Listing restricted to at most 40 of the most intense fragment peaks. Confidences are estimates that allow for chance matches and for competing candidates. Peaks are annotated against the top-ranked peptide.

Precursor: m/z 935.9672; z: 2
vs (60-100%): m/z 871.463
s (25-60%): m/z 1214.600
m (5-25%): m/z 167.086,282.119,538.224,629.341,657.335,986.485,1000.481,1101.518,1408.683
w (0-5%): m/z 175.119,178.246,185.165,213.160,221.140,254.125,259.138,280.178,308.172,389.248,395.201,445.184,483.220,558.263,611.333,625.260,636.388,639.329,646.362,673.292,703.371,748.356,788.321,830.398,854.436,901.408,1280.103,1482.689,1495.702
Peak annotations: 175.119 (y1 +R), 389.248 (y3 +IT), 703.371 (y6 +GQE), 871.463 (y8 +PA), 986.485 (y9 +D), 1101.518 (y10 +D), 1214.600 (y11 +L), 1408.683 (y12 +H[Carbamidomethyl]), 1495.702 (y13 +S), 748.356 (y13++), 213.160 (b2 +VL), 657.335 (b5 +YSH[Carbamidomethyl]), 1000.481 (b8 +LDD), 1482.689 (b13), 259.138 (y2-NH3), 854.436 (y8-NH3), 639.329 (b5-H2O), 185.165 (a2), 629.341 (a5), 254.125 (internal SH[Carbamidomethyl]-CO), 280.178 (internal H[Carbamidomethyl]L-CO), 282.119 (internal SH[Carbamidomethyl]), 308.172 (internal H[Carbamidomethyl]L), 395.201 (internal SH[Carbamidomethyl]L), 445.184 (internal YSH[Carbamidomethyl]), 483.220 (internal PAGQE), 538.224 (internal H[Carbamidomethyl]LDD), 558.263 (internal LYSH[Carbamidomethyl])
Peptide matches: {"VLYSH[Carbamidomethyl]LDDPAGQEITR": "90%"}
PTMs: carbamidomethylation on H5
Calculated mass: 1869.9221 Da
Error: -1.2 ppm
Protein: Aconitase/3-isopropylmalate dehydratase large subunit alpha/beta/alpha domain-containing protein (g.37027, A0A1B6EQJ4)
Position in protein: 57-72

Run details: Conditions of this sample: organism: Cuerna striata; material: spermatostyles (pooled from several males); extract: SDS-PAGE gel slice, in-gel tryptic digest; fraction: gel slice 2. Protease for the digest: trypsin. Analysis was carried out on Orbitrap Fusion Lumos.